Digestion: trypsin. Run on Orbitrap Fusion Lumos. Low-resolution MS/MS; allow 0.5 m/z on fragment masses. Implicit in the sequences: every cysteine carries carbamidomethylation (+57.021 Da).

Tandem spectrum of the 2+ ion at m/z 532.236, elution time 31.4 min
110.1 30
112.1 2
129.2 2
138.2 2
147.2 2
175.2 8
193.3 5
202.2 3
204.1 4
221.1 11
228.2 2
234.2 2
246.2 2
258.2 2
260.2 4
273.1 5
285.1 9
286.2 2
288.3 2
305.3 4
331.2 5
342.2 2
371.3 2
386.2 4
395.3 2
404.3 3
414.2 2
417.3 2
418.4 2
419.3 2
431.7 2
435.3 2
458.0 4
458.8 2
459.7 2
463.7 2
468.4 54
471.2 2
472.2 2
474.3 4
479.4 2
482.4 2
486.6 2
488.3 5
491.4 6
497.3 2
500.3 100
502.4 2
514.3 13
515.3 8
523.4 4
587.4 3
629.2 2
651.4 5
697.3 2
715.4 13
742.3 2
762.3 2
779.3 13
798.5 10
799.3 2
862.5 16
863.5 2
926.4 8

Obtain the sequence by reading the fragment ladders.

The precursor at m/z 532.236, charge 2+, has a neutral mass of 1062.457 Da.

y series from the C-terminal end, starting value H2O + H+ (19.018):
y1 175.2: +156.2 = R
y3 435.3: +260.1 = a gap, perhaps E + M, or F + L/I, or L/I + M(+15.99), or P + Y
y5 651.4: +216.1 = a gap, perhaps D + T, or E + S
y6 779.3: +127.9 = K/Q
y7 926.4: +147.1 = perhaps F, or M(+15.99)
From the final y ion to the full peptide (MH+): 137.1 = H

From a start of one proton (1.007), the b ions read from the N-terminal end:
b2 285.1: +284.1 = a gap, perhaps F + H, or H + M(+15.99), or K/Q + R
b4 500.3: +215.2 = a gap, perhaps K/Q + S, or N + T
b6 742.3: +242.0 = a gap, perhaps E + L/I, or K/Q + N
The gap from the last b ion to the whole peptide (MH+, less water) is 303.2, which corresponds to a gap, perhaps F + R, or M(+15.99) + R

Given the precursor mass, the b ion at 500.3 and the y ion at 651.4 break bonds that are 87.2 apart: S
Given the precursor mass, the b ion at 500.3 and the y ion at 435.3 break bonds that are 128.9 apart: E
Given the precursor mass, the b ion at 742.3 and the y ion at 435.3 break bonds that are 113.1 apart: L/I
Given the precursor mass, the b ion at 742.3 and the y ion at 175.2 break bonds that are 147.0 apart: perhaps F, or M(+15.99)

Together the steps give H[gap 147.1](K/Q)SEL[gap 147.0]R, with each open stretch written as its mass. Read L as L or I.

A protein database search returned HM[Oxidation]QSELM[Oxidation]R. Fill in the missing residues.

M[Oxidation] accounts for the 147.1 gap (calc. 147.035).
M[Oxidation] accounts for the 147.0 gap (calc. 147.035).
Total: 1062.459 Da calculated, 1062.457 Da from the precursor.

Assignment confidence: 99%
Annotation:
175.2 → y1
285.1 → b2
417.3 → y3-H2O
435.3 → y3
500.3 → b4
523.4 → p-H2O++
651.4 → y5
742.3 → b6
779.3 → y6
926.4 → y7